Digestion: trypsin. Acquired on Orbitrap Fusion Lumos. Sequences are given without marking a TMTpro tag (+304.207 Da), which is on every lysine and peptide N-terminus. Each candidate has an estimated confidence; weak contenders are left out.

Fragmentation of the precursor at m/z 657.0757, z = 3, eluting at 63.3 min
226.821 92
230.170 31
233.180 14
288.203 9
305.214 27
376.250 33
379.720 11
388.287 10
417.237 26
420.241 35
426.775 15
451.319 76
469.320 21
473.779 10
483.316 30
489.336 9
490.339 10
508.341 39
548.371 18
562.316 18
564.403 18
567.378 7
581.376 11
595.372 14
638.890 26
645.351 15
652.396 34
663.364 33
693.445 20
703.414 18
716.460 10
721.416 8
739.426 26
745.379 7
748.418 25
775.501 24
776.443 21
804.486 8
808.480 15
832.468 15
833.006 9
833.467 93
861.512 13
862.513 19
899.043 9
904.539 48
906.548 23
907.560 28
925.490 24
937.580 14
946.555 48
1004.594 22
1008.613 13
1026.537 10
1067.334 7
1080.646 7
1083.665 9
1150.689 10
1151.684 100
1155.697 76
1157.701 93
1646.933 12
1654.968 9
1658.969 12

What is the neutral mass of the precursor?
1968.205 Da. Working: subtract the proton mass 1.00728 from the m/z, then multiply by 3.

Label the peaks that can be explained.
451.319 -> y1 | 564.403 -> y2 | 693.445 -> y3 | 808.480 -> y4 | 1004.594 -> y6 | 775.501 -> y8²⁺ | 420.241 -> b1 | 426.775 -> b2²⁺ | 483.316 -> b3²⁺ | 581.376 -> b5²⁺ | 638.890 -> b6²⁺ | 703.414 -> b7²⁺ | 305.214 -> intact tag

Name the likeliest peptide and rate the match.
N[Deamidated]KIPVDEIK
Confidence in the match: almost certain, 99%

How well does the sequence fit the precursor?
The calculated m/z is 657.0765, so the error is -1.2 ppm.

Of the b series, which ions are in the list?
b1, b2, b3, b5, b6 and b7.